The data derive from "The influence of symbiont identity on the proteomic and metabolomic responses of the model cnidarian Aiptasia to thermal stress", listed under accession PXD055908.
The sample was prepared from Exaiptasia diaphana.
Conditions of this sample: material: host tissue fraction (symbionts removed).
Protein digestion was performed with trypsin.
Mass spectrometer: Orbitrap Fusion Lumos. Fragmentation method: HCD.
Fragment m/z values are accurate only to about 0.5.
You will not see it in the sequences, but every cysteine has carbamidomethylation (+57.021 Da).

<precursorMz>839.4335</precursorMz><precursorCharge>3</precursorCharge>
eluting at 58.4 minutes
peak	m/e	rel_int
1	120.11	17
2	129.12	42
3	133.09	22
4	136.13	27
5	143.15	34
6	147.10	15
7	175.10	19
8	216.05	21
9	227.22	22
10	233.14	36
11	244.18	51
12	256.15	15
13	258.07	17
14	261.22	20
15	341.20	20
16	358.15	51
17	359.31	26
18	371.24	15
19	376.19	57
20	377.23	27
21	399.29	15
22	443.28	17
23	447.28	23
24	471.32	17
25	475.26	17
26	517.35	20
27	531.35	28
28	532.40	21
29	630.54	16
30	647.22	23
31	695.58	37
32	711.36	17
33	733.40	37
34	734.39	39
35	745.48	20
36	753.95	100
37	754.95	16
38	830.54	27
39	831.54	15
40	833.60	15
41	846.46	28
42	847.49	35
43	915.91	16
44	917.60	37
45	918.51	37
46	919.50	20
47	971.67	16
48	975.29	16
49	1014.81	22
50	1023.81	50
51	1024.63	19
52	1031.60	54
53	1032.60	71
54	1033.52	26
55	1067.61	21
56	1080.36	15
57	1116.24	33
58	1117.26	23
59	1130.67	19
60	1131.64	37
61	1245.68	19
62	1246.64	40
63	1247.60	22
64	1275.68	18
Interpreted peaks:
147.10 → y1+
517.35 → y4+
630.54 → y5+
830.54 → y7+
917.60 → y8+
1275.68 → y11+
915.91 → y16++
1023.81 → y18++
1080.36 → y19++
244.18 → b2+
358.15 → b3+
471.32 → b4+
129.12 → y1-H2O+
371.24 → y3-NH3+
1014.81 → y18-H2O++
341.20 → b3-NH3+
216.05 → a2+
443.28 → a4+
833.60 → parent-H2O+++
831.54 → y7+ M+1
Match: DQNISQLNSKIDDQSSLIEQLK
Estimated probability: 0.90
Next best: none
Modified residues: none; Theoretical neutral mass: 2515.2766 Da; Mass error: +0.8 ppm; Explained intensity: 28%; Cleavages seen: 10 of 21; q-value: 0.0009; Measured neutral mass: 2515.279 Da